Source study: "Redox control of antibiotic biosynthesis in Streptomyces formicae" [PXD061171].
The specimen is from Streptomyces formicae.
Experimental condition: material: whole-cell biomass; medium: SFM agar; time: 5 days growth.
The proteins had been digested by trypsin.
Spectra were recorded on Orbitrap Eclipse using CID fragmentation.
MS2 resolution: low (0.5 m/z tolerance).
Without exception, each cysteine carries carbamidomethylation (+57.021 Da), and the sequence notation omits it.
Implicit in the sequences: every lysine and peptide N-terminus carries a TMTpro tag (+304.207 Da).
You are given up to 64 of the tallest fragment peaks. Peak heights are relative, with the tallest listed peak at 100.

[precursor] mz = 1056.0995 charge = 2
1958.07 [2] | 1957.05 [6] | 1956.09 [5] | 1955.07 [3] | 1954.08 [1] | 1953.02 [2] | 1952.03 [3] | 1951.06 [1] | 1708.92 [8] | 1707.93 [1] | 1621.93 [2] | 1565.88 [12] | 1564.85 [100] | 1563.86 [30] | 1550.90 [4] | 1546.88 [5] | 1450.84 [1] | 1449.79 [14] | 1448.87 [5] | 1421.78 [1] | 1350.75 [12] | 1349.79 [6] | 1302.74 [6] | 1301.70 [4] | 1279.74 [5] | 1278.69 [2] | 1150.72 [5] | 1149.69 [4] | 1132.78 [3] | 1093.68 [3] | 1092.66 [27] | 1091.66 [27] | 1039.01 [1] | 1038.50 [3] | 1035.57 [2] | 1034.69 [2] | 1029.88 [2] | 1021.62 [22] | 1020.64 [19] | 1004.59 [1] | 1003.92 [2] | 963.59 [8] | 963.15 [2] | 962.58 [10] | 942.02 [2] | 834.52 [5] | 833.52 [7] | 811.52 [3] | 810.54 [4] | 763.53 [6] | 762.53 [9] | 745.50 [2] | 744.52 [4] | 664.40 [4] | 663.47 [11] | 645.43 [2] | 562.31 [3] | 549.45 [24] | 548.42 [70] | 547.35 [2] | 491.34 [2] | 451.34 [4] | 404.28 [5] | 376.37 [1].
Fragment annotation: 451.34 [y1], 548.42 [y2], 810.54 [y4], 1020.64 [y6], 1149.69 [y7], 1278.69 [y8], 1349.79 [y9], 404.28 [b1], 491.34 [b2], 562.31 [b3], 762.53 [b5], 833.52 [b6], 962.58 [b7], 1091.66 [b8], 1301.70 [b10], 1563.86 [b12], 1132.78 [y7-NH3], 744.52 [b5-H2O], 1546.88 [b12-NH3], 376.37 [a1], 663.47 [y3 or b4], 549.45 [y2 isotope], 811.52 [y4 isotope]
Proposed peptides: {"VSATVAEEPLFDPK": 0.99}
Elemental formula: C84[13C]14H157N17[15N]4O29
Monoisotopic mass: 2110.1807 Da
Explained intensity: 46%
Source protein: Dimethylglycine oxidase (KY5_1140, A0A291Q3R3)
Position in protein: 798-811
Organism: Streptomyces formicae
Observed mass: 2110.184 Da
Order not shown by the fragments: T4-V5, P9-L10, F11-D12